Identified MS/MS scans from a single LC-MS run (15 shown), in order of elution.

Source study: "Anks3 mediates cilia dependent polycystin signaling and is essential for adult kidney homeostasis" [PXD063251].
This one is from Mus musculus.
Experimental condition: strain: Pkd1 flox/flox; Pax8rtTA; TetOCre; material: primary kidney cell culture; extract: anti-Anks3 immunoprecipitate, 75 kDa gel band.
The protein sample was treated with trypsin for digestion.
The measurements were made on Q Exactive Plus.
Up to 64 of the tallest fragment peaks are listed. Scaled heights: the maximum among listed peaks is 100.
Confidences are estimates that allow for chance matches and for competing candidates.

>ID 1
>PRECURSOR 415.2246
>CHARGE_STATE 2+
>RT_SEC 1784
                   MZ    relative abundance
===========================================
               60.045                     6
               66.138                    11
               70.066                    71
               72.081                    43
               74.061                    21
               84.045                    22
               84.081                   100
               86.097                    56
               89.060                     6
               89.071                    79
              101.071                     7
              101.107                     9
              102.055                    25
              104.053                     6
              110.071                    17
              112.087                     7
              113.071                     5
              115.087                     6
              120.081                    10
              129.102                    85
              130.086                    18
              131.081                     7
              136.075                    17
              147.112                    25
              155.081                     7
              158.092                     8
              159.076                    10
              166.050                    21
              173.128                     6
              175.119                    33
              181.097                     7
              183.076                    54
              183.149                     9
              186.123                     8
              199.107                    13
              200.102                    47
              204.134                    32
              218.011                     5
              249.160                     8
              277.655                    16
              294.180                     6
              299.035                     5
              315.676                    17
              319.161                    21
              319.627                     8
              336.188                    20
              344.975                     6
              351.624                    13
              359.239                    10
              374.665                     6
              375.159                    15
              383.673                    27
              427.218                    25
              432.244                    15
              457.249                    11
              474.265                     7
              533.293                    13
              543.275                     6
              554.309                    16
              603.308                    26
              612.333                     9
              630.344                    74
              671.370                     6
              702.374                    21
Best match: TGPQELGK (confidence 90%)
Calculated monoisotopic mass: 828.4341 Da
Cleavages seen: 3 of 7
Protein's organism: Mus musculus
Neutral mass: 828.435 Da
Matched peaks: 70.066 (imm(P)), 74.061 (a1), 84.045 (imm(E-18)), 84.081 (imm(K-17)), 86.097 (imm(L/I)), 101.071 (imm(Q)), 101.107 (imm(K)), 102.055 (imm(E)), 129.102 (y1-18), 130.086 (y1-17), 131.081 (a2), 147.112 (y1), 159.076 (b2), 186.123 (y2-18), 204.134 (y2), 336.188 (y6^2+), 671.370 (y6)

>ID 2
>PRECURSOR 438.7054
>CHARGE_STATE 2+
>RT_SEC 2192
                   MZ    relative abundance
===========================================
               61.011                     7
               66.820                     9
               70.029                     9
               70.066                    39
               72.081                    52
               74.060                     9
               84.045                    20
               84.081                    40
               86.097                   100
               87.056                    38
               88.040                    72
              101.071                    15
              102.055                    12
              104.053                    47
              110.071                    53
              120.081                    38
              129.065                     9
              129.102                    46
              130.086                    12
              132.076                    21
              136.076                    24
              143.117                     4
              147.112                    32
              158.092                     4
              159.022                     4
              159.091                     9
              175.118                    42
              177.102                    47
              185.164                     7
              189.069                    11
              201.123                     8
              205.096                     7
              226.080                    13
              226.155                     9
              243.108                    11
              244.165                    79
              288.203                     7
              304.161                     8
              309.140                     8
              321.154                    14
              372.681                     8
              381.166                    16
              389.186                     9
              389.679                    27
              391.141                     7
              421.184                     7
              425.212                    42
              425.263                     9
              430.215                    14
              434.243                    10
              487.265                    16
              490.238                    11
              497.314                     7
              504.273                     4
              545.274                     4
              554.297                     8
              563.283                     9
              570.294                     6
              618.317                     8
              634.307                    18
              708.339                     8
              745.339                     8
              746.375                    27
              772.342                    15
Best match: NQM(ox)GWPK (confidence 95%)
Calculated monoisotopic mass: 875.3960 Da
Cleavages seen: 4 of 6
Protein's organism: Mus musculus
Neutral mass: 875.396 Da
Matched peaks: 70.066 (imm(P)), 84.045 (imm(Q-17)), 84.081 (imm(K-17)), 87.056 (a1), 101.071 (imm(Q)), 104.053 (imm(M)), 129.102 (y1-18), 130.086 (y1-17), 147.112 (y1), 159.091 (imm(W)), 226.080 (b2-17), 226.155 (y2-18), 243.108 (b2), 244.165 (y2), 309.140 (y5-17^2+), 391.141 (int(M(ox)GW)), 487.265 (y4)

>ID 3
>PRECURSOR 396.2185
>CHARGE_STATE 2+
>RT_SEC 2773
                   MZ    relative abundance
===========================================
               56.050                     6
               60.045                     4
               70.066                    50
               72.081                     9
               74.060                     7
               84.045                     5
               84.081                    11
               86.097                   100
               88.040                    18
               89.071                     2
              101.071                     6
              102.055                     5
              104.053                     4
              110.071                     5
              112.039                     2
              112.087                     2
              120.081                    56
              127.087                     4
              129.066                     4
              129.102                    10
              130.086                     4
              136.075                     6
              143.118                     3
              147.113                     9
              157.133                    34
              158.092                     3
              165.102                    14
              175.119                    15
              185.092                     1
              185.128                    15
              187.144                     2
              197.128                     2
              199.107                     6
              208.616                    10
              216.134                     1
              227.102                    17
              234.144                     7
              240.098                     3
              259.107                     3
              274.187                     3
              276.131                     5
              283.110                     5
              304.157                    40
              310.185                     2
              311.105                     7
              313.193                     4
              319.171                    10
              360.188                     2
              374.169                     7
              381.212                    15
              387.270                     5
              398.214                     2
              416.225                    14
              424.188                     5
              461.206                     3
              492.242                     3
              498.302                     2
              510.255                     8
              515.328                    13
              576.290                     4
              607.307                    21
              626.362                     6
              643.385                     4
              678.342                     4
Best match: LAPEFSK (confidence 99%)
Calculated monoisotopic mass: 790.4225 Da
Cleavages seen: 6 of 6
Protein's organism: Mus musculus
Neutral mass: 790.422 Da
Matched peaks: 60.045 (imm(S)), 70.066 (imm(P)), 84.045 (imm(E-18)), 84.081 (imm(K-17)), 86.097 (imm(L/I)), 102.055 (imm(E)), 120.081 (imm(F)), 129.102 (y1-18), 130.086 (y1-17), 147.113 (y1), 157.133 (a2), 185.128 (b2), 199.107 (int(PE-28)), 216.134 (y2-18), 227.102 (int(PE)), 234.144 (y2), 304.157 (y5^2+), 374.169 (int(PEF)), 381.212 (y3), 492.242 (y4-18), 510.255 (y4), 607.307 (y5), 678.342 (y6)

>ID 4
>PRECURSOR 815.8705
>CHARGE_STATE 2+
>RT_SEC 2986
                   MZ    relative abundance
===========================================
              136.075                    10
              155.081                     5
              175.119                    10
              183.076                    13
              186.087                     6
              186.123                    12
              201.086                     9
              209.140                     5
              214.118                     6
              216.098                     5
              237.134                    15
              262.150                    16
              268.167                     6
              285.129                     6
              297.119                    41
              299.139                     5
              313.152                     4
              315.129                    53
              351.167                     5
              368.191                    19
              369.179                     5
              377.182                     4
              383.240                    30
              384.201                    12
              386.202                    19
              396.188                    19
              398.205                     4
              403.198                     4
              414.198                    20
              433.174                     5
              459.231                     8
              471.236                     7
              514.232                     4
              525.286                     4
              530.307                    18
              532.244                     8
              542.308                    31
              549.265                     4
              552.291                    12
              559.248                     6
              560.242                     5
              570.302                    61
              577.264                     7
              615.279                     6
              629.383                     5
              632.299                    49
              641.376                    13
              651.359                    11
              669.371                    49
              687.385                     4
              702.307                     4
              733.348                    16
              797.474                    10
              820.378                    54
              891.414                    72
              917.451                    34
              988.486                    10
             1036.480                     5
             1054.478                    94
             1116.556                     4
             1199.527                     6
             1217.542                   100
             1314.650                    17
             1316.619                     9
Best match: EANVYYASTPSGESR (confidence 99%)
Calculated monoisotopic mass: 1629.7271 Da
Cleavages seen: 10 of 14
Protein's organism: Mus musculus
Neutral mass: 1629.726 Da
Matched peaks: 136.075 (imm(Y)), 175.119 (y1), 183.076 (b2-18), 186.087 (int(AN)), 186.123 (int(NV-28)), 201.086 (b2), 214.118 (int(NV)), 262.150 (y2), 297.119 (b3-18), 315.129 (b3), 377.182 (int(NVY)), 386.202 (a4), 396.188 (b4-18), 414.198 (b4), 549.265 (a5), 559.248 (b5-18), 577.264 (b5), 632.299 (y6), 733.348 (y7), 820.378 (y8), 891.414 (y9), 1054.478 (y10), 1199.527 (y11-18), 1217.542 (y11), 1316.619 (y12)

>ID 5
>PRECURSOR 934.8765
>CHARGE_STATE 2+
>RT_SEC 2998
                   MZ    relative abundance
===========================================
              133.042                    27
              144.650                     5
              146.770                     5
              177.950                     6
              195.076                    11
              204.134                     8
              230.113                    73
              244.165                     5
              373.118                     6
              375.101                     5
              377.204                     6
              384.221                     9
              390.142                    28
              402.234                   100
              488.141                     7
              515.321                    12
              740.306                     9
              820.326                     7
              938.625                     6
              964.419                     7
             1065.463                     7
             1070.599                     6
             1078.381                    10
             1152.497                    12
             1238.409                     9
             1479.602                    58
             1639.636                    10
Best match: TQC(cam)PDDSTC(cam)C(cam)ELPTGK (confidence 99%)
Calculated monoisotopic mass: 1867.7386 Da
Cleavages seen: 8 of 15
Protein's organism: Mus musculus
Neutral mass: 1867.738 Da
Matched peaks: 133.042 (imm(C(cam))), 204.134 (y2), 230.113 (b2), 373.118 (b3-17), 384.221 (y4-18), 390.142 (b3), 402.234 (y4), 488.141 (int(C(cam)PDD)), 515.321 (y5), 740.306 (y13^2+), 820.326 (y14^2+), 964.419 (y8), 1065.463 (y9), 1152.497 (y10), 1479.602 (y13), 1639.636 (y14)

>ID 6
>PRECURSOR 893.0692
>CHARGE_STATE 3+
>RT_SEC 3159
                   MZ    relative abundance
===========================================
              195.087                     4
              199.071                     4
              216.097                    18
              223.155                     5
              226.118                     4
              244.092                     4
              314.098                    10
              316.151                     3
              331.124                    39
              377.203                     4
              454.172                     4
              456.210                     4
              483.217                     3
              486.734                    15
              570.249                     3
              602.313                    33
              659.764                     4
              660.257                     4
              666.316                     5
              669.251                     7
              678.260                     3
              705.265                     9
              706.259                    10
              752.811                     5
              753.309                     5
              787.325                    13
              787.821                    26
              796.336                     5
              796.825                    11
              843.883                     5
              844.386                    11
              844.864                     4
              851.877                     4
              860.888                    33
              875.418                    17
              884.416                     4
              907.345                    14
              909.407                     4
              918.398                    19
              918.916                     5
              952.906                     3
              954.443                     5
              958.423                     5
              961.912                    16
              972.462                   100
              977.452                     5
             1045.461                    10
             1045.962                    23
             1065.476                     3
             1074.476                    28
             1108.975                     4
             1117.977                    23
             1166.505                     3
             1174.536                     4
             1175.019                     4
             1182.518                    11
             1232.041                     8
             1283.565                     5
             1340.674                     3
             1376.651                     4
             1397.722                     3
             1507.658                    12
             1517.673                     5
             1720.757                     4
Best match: SQDLSGPASNGGVSHTHSYEAQYER (confidence 90%)
Calculated monoisotopic mass: 2676.1800 Da
Cleavages seen: 9 of 24
Protein's organism: Mus musculus
Neutral mass: 2676.186 Da
Matched peaks: 199.071 (b2-17), 216.097 (b2), 226.118 (int(GPA)), 314.098 (b3-17), 316.151 (int(DLS)), 331.124 (b3), 570.249 (b6-18), 666.316 (y5), 851.877 (b18-17^2+), 860.888 (y15^2+), 909.407 (y16-17^2+), 952.906 (y17-17^2+), 958.423 (y7), 1045.461 (y8), 1065.476 (y20-17^2+), 1108.975 (y21-17^2+), 1182.518 (y9), 1283.565 (y10), 1507.658 (y12), 1720.757 (y15)

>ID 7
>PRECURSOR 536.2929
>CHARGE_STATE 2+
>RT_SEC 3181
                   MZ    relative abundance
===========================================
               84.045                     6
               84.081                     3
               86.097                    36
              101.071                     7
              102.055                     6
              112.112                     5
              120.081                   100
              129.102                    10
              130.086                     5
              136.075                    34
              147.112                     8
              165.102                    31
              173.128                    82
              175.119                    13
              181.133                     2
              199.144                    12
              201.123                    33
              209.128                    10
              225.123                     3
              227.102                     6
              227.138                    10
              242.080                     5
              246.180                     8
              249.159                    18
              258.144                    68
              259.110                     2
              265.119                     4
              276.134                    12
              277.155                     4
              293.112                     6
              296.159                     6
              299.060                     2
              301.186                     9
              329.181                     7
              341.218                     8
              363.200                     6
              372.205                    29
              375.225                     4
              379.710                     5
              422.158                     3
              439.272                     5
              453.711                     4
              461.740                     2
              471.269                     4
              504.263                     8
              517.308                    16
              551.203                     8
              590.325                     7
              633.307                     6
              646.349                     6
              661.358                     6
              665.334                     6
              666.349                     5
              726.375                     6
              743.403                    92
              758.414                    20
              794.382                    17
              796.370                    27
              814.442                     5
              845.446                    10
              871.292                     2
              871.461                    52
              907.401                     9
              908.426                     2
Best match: SLGAPETLQR (confidence 99%)
Calculated monoisotopic mass: 1070.5720 Da
Cleavages seen: 6 of 9
Protein's organism: Mus musculus
Neutral mass: 1070.571 Da
Matched peaks: 84.045 (imm(E-18)), 86.097 (imm(L/I)), 101.071 (imm(Q)), 102.055 (imm(E)), 173.128 (a2), 175.119 (y1), 201.123 (b2), 227.102 (int(PE)), 258.144 (b3), 301.186 (a4), 329.181 (b4), 363.200 (y6-18^2+), 372.205 (y6^2+), 517.308 (y4), 646.349 (y5), 726.375 (y6-17), 743.403 (y6), 814.442 (y7), 871.461 (y8)
Probable co-eluting peptide: FQYEEEVK, charge 2, m/z 536.25; its peaks: 147.112 (y1), 246.180 (y2), 276.134 (b2), 375.225 (y3), 504.263 (y4), 633.307 (y5), 796.370 (y6)

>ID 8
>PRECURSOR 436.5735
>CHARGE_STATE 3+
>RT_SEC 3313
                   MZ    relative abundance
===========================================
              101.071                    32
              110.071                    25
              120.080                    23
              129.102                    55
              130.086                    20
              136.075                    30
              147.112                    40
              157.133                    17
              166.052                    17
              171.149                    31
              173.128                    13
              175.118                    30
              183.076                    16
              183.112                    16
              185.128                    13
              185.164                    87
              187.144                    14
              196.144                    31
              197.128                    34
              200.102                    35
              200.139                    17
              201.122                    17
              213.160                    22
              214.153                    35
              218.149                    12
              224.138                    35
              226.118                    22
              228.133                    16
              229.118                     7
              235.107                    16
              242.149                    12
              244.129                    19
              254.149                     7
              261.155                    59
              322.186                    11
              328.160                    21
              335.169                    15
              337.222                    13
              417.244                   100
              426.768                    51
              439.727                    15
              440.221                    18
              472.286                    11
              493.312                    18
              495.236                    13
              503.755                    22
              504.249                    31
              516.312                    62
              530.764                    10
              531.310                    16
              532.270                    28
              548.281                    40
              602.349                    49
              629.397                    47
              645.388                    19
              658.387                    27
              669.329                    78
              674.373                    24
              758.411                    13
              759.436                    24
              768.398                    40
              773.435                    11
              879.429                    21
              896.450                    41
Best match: VLAQQVHDLER (confidence 99%)
Calculated monoisotopic mass: 1306.6993 Da
Cleavages seen: 7 of 10
Protein's organism: Mus musculus
Neutral mass: 1306.699 Da
Matched peaks: 101.071 (imm(Q)), 110.071 (imm(H)), 175.118 (y1), 185.164 (a2), 213.160 (b2), 328.160 (int(AQQ)), 335.169 (y5^2+), 417.244 (y3), 439.727 (y7-18^2+), 440.221 (y7-17^2+), 503.755 (y8-18^2+), 504.249 (y8-17^2+), 532.270 (y4), 548.281 (y9^2+), 669.329 (y5), 768.398 (y6), 879.429 (y7-17), 896.450 (y7)

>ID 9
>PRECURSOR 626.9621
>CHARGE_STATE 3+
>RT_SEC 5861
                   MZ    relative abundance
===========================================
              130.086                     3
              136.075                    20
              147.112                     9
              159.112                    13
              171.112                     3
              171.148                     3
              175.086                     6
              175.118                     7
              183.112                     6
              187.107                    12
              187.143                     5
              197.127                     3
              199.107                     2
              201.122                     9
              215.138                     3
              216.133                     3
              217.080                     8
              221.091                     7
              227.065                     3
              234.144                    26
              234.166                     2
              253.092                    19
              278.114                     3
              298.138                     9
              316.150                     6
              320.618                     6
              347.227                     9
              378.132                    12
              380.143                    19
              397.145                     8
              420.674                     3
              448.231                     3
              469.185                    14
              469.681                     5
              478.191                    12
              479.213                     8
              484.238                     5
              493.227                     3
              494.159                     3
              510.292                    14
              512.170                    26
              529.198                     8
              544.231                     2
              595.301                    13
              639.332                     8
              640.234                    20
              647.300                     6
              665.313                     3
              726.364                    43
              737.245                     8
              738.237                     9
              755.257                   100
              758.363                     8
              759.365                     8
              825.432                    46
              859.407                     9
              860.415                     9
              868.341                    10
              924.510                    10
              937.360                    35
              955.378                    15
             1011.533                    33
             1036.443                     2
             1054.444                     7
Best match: HDSGDQDISVVSEYISK (confidence 99%)
Calculated monoisotopic mass: 1877.8643 Da
Cleavages seen: 14 of 16
Protein's organism: Mus musculus
Neutral mass: 1877.864 Da
Matched peaks: 130.086 (y1-17), 136.075 (imm(Y)), 147.112 (y1), 159.112 (int(SV-28)), 183.112 (int(IS-18)), 187.107 (int(SV)), 201.122 (int(IS)), 216.133 (y2-18), 217.080 (int(SE)), 234.144 (y2), 253.092 (b2), 298.138 (int(DIS-18)), 316.150 (int(DIS)), 320.618 (b6^2+), 347.227 (y3), 378.132 (b7^2+), 380.143 (int(SEY)), 397.145 (b4), 469.185 (b9-18^2+), 469.681 (b9-17^2+), 478.191 (b9^2+), 479.213 (int(VSEY)), 493.227 (int(SEYI)), 494.159 (b5-18), 510.292 (y4), 512.170 (b5), 639.332 (y5), 640.234 (b6), 726.364 (y6), 737.245 (b7-18), 738.237 (b7-17), 755.257 (b7), 825.432 (y7), 868.341 (b8), 924.510 (y8), 937.360 (b9-18), 955.378 (b9), 1011.533 (y9), 1036.443 (b10-18), 1054.444 (b10)

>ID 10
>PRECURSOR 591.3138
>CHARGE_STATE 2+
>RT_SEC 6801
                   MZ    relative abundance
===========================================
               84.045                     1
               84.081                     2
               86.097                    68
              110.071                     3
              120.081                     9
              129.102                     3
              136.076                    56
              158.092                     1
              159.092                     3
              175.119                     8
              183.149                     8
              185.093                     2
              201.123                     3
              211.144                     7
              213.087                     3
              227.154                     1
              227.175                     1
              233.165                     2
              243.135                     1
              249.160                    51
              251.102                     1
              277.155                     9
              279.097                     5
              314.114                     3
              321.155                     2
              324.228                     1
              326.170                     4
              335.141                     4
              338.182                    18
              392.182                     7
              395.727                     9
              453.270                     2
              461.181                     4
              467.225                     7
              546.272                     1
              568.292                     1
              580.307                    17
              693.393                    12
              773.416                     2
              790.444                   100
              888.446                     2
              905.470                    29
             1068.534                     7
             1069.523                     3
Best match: LYDPLLEYR (confidence 99%)
Calculated monoisotopic mass: 1180.6128 Da
Cleavages seen: 8 of 8
Neutral mass: 1180.613 Da
Matched peaks: 84.045 (imm(E-18)), 86.097 (imm(L/I)), 136.076 (imm(Y)), 158.092 (y1-17), 175.119 (y1), 183.149 (int(PL-28)), 185.093 (int(DP-28)), 211.144 (int(PL)), 213.087 (int(DP)), 227.175 (int(LL)), 243.135 (int(LE)), 249.160 (a2), 251.102 (int(YD-28)), 277.155 (b2), 279.097 (int(YD)), 321.155 (y2-17), 324.228 (int(PLL)), 326.170 (int(DPL)), 338.182 (y2), 392.182 (b3), 395.727 (y6^2+), 453.270 (int(PLLE)), 467.225 (y3), 580.307 (y4), 693.393 (y5), 773.416 (y6-17), 790.444 (y6), 888.446 (y7-17), 905.470 (y7), 1068.534 (y8)

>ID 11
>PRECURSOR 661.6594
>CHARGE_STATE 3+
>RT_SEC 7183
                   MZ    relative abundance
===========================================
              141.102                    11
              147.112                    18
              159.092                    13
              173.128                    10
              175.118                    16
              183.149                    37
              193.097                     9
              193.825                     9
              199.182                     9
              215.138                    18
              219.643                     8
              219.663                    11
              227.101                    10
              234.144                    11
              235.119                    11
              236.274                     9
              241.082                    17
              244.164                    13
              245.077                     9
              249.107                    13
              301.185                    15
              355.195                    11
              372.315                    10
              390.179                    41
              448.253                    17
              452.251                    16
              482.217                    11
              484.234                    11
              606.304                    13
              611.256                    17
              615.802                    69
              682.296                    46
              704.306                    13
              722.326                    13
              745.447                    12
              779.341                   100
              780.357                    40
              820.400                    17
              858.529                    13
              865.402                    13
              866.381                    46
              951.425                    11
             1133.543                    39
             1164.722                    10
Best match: ADLPEGVAPPGLSPAEFC(cam)R (confidence 90%)
Calculated monoisotopic mass: 1981.9568 Da
Cleavages seen: 8 of 18
Neutral mass: 1981.956 Da
Matched peaks: 175.118 (y1), 227.101 (int(PE)), 355.195 (int(PGLS)), 390.179 (y6^2+), 452.251 (int(PPGLS)), 482.217 (y3), 611.256 (y4), 615.802 (y11^2+), 682.296 (y5), 779.341 (y6), 866.381 (y7), 1133.543 (y10)

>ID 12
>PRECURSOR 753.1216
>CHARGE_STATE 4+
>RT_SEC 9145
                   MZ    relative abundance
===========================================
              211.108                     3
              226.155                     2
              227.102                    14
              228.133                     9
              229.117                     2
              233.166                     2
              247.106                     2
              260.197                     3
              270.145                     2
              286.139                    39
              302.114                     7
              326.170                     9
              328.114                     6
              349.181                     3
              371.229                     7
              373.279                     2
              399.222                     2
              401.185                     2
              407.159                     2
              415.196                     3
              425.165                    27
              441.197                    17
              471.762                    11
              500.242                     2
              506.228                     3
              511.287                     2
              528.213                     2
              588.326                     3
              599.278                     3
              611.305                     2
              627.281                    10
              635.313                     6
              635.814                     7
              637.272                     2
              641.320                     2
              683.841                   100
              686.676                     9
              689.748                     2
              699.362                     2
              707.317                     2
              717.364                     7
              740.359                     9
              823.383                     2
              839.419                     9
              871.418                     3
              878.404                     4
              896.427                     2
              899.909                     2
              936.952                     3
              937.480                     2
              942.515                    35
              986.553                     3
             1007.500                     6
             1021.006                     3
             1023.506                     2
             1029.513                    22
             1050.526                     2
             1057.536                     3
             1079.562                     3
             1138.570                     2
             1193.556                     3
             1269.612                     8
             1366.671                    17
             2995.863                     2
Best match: GLDIPEVDWIVQYDPPDDPKEYIHR (confidence 90%)
Calculated monoisotopic mass: 3008.4556 Da
Cleavages seen: 10 of 24
Protein's organism: Mus musculus
Neutral mass: 3008.457 Da
Matched peaks: 226.155 (int(PK)), 227.102 (int(PE)), 228.133 (int(VQ)), 229.117 (int(LD)), 286.139 (b3), 302.114 (int(DW)), 326.170 (int(DIP)), 328.114 (int(PDD)), 371.229 (a4), 399.222 (b4), 415.196 (int(DWI)), 425.165 (int(DPPD)), 441.197 (int(PEVD)), 471.762 (y7^2+), 588.326 (y4), 635.313 (y10^2+), 635.814 (y10^2+ iso1), 683.841 (y11^2+), 699.362 (y5-18), 717.364 (y5), 740.359 (int(PEVDWI)), 839.419 (b8), 878.404 (y14-17^2+), 942.515 (y7), 1007.500 (b9-18), 1057.536 (y8), 1138.570 (b10), 1269.612 (y10), 1366.671 (y11)

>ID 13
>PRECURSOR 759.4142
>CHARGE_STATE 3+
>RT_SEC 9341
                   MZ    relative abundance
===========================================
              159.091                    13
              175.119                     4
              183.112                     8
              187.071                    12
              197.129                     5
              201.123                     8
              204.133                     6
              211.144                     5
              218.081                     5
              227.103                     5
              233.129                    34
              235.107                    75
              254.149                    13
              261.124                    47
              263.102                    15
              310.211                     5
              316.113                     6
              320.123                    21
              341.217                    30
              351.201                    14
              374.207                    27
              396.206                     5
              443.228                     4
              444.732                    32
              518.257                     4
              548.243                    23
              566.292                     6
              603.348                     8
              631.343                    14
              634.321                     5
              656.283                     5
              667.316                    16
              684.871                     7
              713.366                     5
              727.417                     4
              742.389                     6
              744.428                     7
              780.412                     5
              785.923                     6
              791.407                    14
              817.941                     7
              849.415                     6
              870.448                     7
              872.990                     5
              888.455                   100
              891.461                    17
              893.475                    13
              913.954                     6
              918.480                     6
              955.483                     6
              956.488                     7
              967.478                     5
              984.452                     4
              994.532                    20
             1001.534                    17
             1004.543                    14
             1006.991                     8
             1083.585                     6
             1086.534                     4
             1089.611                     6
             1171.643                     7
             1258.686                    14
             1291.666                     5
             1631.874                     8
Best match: ASLPYLPYLSGLLPPSHEPPK (confidence 90%)
Calculated monoisotopic mass: 2275.2253 Da
Cleavages seen: 8 of 20
Protein's organism: Mus musculus
Neutral mass: 2275.221 Da
Matched peaks: 254.149 (b3-18), 341.217 (y3), 351.201 (b4-18), 374.207 (int(LPY)), 396.206 (y7^2+), 444.732 (y8^2+), 518.257 (int(PYLSG)), 548.243 (int(PPSHE)), 631.343 (int(PYLSGL)), 634.321 (int(PYLPY)), 791.407 (y7), 870.448 (y8-18), 872.990 (y16^2+), 888.455 (y8), 994.532 (y18-17^2+), 1001.534 (y9), 1171.643 (y11), 1258.686 (y12), 1631.874 (y15)

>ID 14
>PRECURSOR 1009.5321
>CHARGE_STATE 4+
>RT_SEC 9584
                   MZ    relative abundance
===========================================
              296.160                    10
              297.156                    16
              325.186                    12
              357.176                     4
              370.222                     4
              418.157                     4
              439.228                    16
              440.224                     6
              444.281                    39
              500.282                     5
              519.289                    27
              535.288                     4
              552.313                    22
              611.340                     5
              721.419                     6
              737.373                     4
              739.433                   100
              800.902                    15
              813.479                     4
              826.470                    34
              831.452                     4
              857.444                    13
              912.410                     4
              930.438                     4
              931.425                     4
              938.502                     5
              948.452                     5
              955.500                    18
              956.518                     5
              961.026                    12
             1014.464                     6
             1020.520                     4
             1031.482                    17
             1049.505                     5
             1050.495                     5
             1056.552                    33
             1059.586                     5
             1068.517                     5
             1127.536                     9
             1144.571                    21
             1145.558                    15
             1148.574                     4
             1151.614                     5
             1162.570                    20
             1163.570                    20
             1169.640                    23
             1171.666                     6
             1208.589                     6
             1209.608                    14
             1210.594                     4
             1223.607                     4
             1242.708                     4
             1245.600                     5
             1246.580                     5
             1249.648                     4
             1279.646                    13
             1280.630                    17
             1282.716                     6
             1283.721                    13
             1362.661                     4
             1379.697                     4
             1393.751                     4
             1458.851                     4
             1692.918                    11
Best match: LTGGGSNM(ox)TLTLPLNNLVNTSDIGGPAQLLTESPPTPLSK (confidence 90%)
Calculated monoisotopic mass: 4034.0882 Da
Cleavages seen: 12 of 39
Protein's organism: Mus musculus
Neutral mass: 4034.099 Da
Matched peaks: 296.160 (int(PPT)), 297.156 (int(PAQ)), 325.186 (int(PLN)), 370.222 (y7^2+), 418.157 (int(NTSD)), 439.228 (int(PLNN)), 444.281 (y4), 552.313 (int(PLNNL)), 721.419 (y7-18), 739.433 (y7), 826.470 (y8), 930.438 (b10-18), 931.425 (b10-17), 948.452 (b10), 955.500 (y9), 961.026 (y19^2+), 1031.482 (b11-18), 1049.505 (b11), 1056.552 (y10), 1144.571 (b12-18), 1145.558 (b12-17), 1151.614 (y11-18), 1162.570 (b12), 1163.570 (b12 iso1), 1169.640 (y11), 1282.716 (y12), 1393.751 (y13-17), 1692.918 (y17)

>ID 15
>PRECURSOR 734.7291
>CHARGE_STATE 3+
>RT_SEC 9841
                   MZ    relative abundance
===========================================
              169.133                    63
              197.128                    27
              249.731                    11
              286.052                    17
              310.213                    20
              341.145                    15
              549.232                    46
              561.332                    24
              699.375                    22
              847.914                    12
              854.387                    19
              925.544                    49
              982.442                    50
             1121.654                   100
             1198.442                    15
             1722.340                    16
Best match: EPPDQSSIQVPVLLLEYFK (confidence 90%)
Calculated monoisotopic mass: 2201.1620 Da
Cleavages seen: 5 of 18
Protein's organism: Mus musculus
Neutral mass: 2201.165 Da
Matched peaks: 169.133 (int(VP-28)), 197.128 (int(VP)), 310.213 (int(PVL)), 341.145 (int(PDQ)), 549.232 (b5-18), 561.332 (y9^2+), 699.375 (y5), 854.387 (b8), 925.544 (y7), 982.442 (b9), 1121.654 (y9)